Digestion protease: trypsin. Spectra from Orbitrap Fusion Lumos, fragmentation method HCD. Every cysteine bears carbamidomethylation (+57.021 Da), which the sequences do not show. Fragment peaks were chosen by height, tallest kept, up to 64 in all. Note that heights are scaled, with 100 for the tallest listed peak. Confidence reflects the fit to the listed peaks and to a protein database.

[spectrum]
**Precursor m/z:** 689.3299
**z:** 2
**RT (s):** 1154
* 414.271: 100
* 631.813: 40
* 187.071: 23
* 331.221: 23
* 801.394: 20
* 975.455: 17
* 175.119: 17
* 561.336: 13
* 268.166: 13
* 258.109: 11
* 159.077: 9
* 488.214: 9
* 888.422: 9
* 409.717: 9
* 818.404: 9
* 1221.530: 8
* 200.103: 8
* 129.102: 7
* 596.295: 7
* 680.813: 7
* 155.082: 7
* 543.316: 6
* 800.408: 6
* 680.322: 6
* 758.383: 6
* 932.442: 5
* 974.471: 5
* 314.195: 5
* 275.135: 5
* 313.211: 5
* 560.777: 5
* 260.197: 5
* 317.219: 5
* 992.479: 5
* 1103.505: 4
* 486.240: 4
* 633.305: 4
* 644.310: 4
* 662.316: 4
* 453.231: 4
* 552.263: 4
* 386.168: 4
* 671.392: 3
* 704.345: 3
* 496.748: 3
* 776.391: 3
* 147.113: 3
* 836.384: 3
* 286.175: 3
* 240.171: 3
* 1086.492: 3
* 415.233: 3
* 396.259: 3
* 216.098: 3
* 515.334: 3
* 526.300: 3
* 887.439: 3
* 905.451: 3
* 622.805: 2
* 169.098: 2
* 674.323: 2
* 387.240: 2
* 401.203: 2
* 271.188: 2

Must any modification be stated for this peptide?
None to report.

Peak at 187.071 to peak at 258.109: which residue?
The gap equals 71.038 and corresponds to alanine (A), which has a residue mass of 71.037.

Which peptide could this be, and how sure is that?
DAAQSSPAFGDRR 99%

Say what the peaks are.
a(2) 159.077
PA internal 169.098
y(1) 175.119
b(2) 187.071
AQ internal 200.103
QS internal 216.098
b(3) 258.109
y(2)-H2O 313.211
y(2)-NH3 314.195
y(2) 331.221
b(4) 386.168
y(7)-NH3²⁺ 401.203
y(7)²⁺ 409.717
y(8)²⁺ 453.231
y(4)-NH3 486.240
PAFGD internal 488.214
y(9)²⁺ 496.748
y(10)-NH3²⁺ 552.263
y(10)²⁺ 560.777
y(11)²⁺ 596.295
y(12)-H2O²⁺ 622.805
y(12)²⁺ 631.813
y(5)-NH3 633.305
PAFGDR internal 644.310
prec-H2O²⁺ 680.322
prec-NH3²⁺ 680.813
y(6)-NH3 704.345
y(7)-H2O 800.408
y(7)-NH3 801.394
y(8)-H2O 887.439
y(8)-NH3 888.422
y(8) 905.451
y(9)-H2O 974.471
y(9)-NH3 975.455
y(9) 992.479
y(10)-NH3 1103.505

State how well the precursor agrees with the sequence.
The error is +1.4 ppm relative to the theoretical m/z of 689.3289.

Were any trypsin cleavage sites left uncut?
1 in total, after R12.